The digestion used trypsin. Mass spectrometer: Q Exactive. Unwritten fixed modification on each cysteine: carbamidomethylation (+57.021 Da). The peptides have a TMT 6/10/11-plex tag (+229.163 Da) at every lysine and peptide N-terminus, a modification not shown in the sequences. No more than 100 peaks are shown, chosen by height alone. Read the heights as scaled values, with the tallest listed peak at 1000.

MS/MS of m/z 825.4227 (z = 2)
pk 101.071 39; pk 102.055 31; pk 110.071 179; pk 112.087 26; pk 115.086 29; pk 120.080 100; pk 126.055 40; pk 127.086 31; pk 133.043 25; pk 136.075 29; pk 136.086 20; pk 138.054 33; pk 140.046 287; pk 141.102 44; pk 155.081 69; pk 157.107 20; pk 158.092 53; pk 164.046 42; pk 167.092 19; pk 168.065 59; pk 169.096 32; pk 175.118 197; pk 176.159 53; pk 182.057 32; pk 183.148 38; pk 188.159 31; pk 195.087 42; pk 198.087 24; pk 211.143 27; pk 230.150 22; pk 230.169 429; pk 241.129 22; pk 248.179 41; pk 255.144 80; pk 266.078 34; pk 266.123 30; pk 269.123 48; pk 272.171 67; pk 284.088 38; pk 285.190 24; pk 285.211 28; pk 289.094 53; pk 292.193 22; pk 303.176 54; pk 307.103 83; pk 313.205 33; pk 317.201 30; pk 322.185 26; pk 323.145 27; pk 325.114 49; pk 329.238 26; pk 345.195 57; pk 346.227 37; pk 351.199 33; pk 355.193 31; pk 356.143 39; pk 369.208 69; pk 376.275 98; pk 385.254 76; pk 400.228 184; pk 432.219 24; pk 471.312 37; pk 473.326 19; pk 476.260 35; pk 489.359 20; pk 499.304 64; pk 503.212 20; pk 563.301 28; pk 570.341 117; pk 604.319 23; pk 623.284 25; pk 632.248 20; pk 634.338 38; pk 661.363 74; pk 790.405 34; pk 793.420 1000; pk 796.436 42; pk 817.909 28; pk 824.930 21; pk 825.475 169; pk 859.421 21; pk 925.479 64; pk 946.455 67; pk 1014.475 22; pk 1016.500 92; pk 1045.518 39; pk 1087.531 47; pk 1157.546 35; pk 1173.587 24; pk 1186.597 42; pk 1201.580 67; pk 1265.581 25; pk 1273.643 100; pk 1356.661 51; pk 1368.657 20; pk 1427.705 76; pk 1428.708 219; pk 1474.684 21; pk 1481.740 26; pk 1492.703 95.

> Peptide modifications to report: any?
Modified: yes (oxidation on M1).

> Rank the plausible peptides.
1. M(+15.99)SVAPEEFELPR, probability 0.99

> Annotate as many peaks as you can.
y(1) at 175.12, y(2) at 272.17, y(3) at 385.25, y(5) at 661.36, y(6) at 790.41, y(8) at 1016.50, y(9) at 1087.53, y(10) at 1186.60, y(11) at 1273.64, b(3) at 563.30, b(4) at 634.34, b(9) at 1265.58, y(1)-H2O at 157.11, y(1)-NH3 at 158.09, y(2)-NH3 at 255.14, b(3)-CH4SO at 499.30, b(4)-CH4SO at 570.34, b(6)-CH4SO at 796.44, b(7)-CH4SO at 925.48, b(9)-CH4SO at 1201.58, precursor-CH4SO^2+ at 793.42, E immonium at 102.06, R-NH3 immonium at 112.09, F immonium at 120.08, whole tag at 230.17

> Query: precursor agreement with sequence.
With a calculated m/z of 825.4240, the error comes to -1.5 ppm.

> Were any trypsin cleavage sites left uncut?
Zero missed sites.

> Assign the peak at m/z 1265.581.
The signal at m/z 1265.581 corresponds to b(9), namely the first 9 residues (MSVAPEEFE), charge 1+.

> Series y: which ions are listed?
y1, y2, y3, y5, y6, y8, y9, y10 and y11.